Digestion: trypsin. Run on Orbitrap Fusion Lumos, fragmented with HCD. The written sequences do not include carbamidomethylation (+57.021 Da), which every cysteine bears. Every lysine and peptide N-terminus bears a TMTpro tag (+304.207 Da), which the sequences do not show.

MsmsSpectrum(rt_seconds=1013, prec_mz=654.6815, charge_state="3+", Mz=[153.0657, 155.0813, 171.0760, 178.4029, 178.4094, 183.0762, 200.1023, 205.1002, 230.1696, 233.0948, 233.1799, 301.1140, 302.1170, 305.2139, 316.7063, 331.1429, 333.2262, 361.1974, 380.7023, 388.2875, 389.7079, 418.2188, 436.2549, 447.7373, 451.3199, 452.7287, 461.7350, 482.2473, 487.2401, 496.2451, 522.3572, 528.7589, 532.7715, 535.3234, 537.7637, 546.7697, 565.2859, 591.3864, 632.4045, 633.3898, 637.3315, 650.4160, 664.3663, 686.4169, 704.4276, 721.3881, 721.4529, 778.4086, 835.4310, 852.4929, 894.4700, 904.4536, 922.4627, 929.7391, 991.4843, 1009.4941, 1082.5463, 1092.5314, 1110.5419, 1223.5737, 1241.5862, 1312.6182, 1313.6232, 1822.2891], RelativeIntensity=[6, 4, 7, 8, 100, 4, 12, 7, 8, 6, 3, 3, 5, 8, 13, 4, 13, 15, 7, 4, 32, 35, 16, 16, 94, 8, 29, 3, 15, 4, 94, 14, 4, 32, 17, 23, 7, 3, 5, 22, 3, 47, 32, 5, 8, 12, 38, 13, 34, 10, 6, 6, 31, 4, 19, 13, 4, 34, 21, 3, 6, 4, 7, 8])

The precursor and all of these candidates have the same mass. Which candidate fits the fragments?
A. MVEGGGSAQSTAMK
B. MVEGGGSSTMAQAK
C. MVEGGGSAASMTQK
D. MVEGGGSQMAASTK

B, that is, MVEGGGSSTMAQAK.

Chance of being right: 0.99
Fragment annotation: 200.1023 is internal-AQ | 205.1002 is internal-TM-CO | 233.0948 is internal-TM | 301.1140 is internal-EGGG | 305.2139 is whole tag | 331.1429 is internal-MAQ | 436.2549 is b1 | 451.3199 is y1 | 522.3572 is y2 | 535.3234 is b2 | 632.4045 is y3-H2O | 633.3898 is y3-NH3 | 650.4160 is y3 | 664.3663 is b3 | 704.4276 is y4-NH3 | 721.3881 is b4 | 721.4529 is y4 | 778.4086 is b5 | 835.4310 is b6 | 852.4929 is y5 | 894.4700 is a7 | 904.4536 is b7-H2O | 922.4627 is b7 | 991.4843 is b8-H2O | 1009.4941 is b8 | 1082.5463 is a9 | 1092.5314 is b9-H2O | 1110.5419 is b9 | 1223.5737 is b10-H2O | 1241.5862 is b10 | 1312.6182 is b11 | 1313.6232 is b11 13C